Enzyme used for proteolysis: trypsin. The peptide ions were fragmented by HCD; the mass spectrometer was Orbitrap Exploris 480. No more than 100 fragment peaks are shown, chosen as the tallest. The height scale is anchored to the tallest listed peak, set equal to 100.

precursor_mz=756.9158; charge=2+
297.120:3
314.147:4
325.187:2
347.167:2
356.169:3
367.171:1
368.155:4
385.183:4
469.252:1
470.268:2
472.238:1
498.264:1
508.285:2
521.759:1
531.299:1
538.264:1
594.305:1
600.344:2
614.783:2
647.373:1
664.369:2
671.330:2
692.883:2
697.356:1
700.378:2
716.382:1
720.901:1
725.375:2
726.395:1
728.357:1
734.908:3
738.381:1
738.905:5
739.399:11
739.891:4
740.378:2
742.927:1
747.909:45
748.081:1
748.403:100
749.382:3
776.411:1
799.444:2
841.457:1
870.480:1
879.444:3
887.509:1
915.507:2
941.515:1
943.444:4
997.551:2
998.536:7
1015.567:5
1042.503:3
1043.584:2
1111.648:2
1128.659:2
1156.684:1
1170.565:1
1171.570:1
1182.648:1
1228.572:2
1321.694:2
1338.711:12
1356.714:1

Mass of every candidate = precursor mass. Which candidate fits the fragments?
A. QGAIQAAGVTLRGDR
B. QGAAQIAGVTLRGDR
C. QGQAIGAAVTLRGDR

C fits best. Ion types: b and y; matched: 8 for A, 5 for B and 13 for C.

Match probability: 99%
Matched peaks: b3-NH3 = 297.120 | b3 = 314.147 | y3 = 347.167 | b4-H2O = 367.171 | b4-NH3 = 368.155 | b4 = 385.183 | a5 = 470.268 | b5 = 498.264 | y10^2+ = 508.285 | b6-NH3 = 538.264 | y12^2+ = 600.344 | y13^2+ = 664.369 | y14^2+ = 692.883 | b8 = 697.356 | y6-NH3 = 700.378 | precursor-H2O^2+ = 747.909 | precursor-NH3^2+ = 748.403 | y7-NH3 = 799.444 | y8-NH3 = 870.480 | y8 = 887.509 | y9-NH3 = 941.515 | y10-H2O = 997.551 | y10-NH3 = 998.536 | y10 = 1015.567 | y11 = 1128.659 | y12-NH3 = 1182.648 | b14-NH3 = 1321.694 | b14 = 1338.711